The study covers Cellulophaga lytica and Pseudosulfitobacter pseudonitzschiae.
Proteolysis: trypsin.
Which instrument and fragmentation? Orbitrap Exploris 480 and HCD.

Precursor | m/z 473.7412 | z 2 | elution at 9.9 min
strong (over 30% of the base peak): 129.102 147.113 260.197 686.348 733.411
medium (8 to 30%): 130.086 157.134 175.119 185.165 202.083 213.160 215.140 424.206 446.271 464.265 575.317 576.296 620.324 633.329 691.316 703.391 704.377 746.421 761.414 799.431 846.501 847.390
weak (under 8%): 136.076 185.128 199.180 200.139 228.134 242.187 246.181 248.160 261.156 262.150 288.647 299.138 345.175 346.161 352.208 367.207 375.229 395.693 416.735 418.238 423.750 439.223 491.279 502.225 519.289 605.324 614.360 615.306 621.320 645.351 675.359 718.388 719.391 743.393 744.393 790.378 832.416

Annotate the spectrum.
175.119  y1
439.223  y3
576.296  y4
288.647  y4++
691.316  y5
346.161  y5++
790.378  y6
395.693  y6++
847.390  y7
424.206  y7++
129.102  a2
136.076  Imm-Y

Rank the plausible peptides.
VGVDHYTR (secure)